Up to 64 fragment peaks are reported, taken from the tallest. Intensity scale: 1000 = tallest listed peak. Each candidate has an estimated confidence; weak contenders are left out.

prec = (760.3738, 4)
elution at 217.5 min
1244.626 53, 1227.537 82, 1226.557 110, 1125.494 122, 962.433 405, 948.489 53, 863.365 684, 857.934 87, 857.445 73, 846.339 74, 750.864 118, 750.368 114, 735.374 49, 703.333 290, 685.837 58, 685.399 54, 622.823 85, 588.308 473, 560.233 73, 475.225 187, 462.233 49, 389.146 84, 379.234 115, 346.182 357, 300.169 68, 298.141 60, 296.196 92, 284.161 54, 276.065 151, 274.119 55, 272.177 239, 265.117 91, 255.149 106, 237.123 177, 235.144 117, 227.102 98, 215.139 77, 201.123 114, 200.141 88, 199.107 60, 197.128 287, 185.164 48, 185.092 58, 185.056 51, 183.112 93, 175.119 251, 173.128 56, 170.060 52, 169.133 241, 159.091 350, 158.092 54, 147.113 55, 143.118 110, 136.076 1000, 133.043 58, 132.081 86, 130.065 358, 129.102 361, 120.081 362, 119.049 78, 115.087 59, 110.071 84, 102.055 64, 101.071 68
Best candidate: WLKKEPEAFDWSPVVTYVC[+57.0215]DLEGNR
Probability correct: 99%
Other contenders: none
Theoretical neutral mass: 3037.4644 Da
Mass error: +0.6 ppm
Backbone bonds with an ion: 11 of 24
Protein: Nicotinamide N-methyltransferase (NNMT, P40261)
Stretches of unproven order: W1-L2, K3-E5, P6-D10, W11-T16, G23-N24
Fragment assignments:
175.119	y1
346.182	y3
475.225	y4
588.308	y5
703.333	y6
863.365	y7
962.433	y8
1125.494	y9
300.169	b2
685.399	b5
1244.626	b10
622.823	b10^2
158.092	y1-17
846.339	y7-17
750.368	b12-18^2
750.864	b12-17^2
948.489	b16-18^2
272.177	a2
169.133	int(PV-28)
173.128	int(VT-28)
183.112	int(VT-18)
185.092	int(SP)
197.128	int(PV)
199.107	int(EP-28)
201.123	int(VT)
227.102	int(EP)
237.123	int(TY-28)
265.117	int(TY)
274.119	int(WS)
276.065	int(C[+57.0215]D)
284.161	int(SPV)
296.196	int(PVV)
298.141	int(PEA)
389.146	int(DWS)
560.233	int(PEAFD)
102.055	Imm-E
120.081	Imm-F
133.043	Imm-C(cam)
136.076	Imm-Y
159.091	Imm-W

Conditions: This one is from Homo sapiens. Enzyme: trypsin. The spectra were recorded with HCD fragmentation.